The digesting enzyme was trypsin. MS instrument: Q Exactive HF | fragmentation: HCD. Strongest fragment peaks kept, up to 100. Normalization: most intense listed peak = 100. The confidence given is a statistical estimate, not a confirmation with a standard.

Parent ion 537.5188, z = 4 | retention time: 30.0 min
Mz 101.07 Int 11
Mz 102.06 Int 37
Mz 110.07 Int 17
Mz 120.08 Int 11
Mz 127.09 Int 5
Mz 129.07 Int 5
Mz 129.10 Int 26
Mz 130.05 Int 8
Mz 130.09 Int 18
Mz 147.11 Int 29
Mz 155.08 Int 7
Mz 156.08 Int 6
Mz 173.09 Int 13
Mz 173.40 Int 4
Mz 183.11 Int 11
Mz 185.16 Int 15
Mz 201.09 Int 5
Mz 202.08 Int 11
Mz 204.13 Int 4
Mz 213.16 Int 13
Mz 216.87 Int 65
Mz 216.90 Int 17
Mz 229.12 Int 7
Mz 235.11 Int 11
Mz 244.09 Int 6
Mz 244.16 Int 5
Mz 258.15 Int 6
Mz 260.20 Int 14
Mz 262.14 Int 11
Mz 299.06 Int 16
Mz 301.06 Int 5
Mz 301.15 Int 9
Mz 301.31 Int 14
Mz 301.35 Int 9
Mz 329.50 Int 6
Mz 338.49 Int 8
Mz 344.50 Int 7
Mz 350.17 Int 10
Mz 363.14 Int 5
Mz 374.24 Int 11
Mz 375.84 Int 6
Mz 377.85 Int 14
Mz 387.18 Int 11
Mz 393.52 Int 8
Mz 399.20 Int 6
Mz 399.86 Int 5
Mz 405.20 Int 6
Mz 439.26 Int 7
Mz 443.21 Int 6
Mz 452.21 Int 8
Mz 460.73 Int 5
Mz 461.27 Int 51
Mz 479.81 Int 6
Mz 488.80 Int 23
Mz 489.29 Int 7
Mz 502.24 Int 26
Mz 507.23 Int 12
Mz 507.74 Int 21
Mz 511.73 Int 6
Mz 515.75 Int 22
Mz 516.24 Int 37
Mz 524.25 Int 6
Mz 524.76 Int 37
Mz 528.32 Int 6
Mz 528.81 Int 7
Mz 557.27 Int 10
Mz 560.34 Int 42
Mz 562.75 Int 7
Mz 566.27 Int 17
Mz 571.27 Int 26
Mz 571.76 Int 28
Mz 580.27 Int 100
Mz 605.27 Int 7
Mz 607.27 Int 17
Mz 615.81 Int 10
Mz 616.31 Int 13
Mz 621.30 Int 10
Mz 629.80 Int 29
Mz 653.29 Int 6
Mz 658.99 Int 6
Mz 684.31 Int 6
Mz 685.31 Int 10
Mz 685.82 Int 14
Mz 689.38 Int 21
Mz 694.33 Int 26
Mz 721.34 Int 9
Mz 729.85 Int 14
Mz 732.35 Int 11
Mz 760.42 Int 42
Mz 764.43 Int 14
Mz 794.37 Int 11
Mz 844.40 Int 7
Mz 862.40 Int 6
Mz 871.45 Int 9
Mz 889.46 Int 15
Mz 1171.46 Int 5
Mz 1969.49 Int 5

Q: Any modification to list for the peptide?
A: No modification to report.

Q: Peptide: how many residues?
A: Its length is 18 residues.

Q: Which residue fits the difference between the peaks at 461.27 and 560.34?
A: Gap: 99.07 | Match: valine (V) | Residue mass: 99.07

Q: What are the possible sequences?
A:
1. ENHHRTQQQVEAEVSNIK: confident, 99%

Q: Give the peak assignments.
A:
b9(2+) 580.27
y4 461.27
y5 560.34
y7 760.42
b8(2+) 516.24
a1 102.06
y1 147.11
b10(2+) 629.80
b9-NH3(2+) 571.76
b9-H2O(2+) 571.27
b11(2+) 694.33
y1-H2O 129.10
y6 689.38
y1-NH3 130.09
immonium H 110.07
y8 889.46
b11-NH3(2+) 685.82
y2 260.20
b12(2+) 729.85
int EA-CO 173.09
b8-H2O(2+) 507.23
immonium Q 101.07
b9(3+) 387.18
b13(2+) 794.37
y3 374.24
int SN 202.08
b10-NH3(2+) 621.30
y8-H2O 871.45
b12-NH3(2+) 721.34
int VSN 301.15
b7(2+) 452.21
b8(3+) 344.50
int VE 229.12
b7-H2O(2+) 443.21
b2 244.09
int EA 201.09
b3-H2O 363.14

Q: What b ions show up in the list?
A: b2, b7, b8, b9, b10, b11, b12 and b13.

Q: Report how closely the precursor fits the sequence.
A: The m/z should be 537.5202 in theory, so the error is -2.5 ppm.

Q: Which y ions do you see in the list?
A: y1, y2, y3, y4, y5, y6, y7 and y8.